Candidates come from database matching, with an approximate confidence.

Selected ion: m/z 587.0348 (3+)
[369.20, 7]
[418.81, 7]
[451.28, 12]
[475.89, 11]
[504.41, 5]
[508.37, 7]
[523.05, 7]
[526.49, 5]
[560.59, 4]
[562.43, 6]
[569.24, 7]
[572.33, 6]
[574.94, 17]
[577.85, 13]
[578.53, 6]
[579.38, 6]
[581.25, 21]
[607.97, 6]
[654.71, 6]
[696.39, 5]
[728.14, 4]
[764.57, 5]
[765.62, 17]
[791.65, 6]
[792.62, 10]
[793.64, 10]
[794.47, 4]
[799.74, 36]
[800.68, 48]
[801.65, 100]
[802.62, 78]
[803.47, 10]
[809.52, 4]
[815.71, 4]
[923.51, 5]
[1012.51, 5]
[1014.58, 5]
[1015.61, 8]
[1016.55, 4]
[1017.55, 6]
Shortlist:
1. [+304.2071]-K[+304.2071]VNTEQK[+304.2071] (0.90)
Modifications: a TMTpro tag on the N-terminus, a TMTpro tag on K1 and a TMTpro tag on K7
Elemental formula: C59[13C]21H138N14[15N]6O22
Monoisotopic mass: 1758.0821 Da
Cleavages seen: 4 of 6
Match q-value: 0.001
Fragment matches: {"b2++": 418.81, "y1+": 451.28, "b3++": 475.89, "b4++": 526.49, "y2-NH3+": 562.43, "precursor-H2O+++": 581.25, "y4+": 809.52, "y5+": 923.51}

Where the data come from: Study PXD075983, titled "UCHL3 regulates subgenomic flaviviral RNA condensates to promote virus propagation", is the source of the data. Species sampled: Homo sapiens. Proteins were digested with trypsin. Note that the data were acquired on Q Exactive HF with CID fragmentation. Fragment m/z values are accurate only to about 0.5.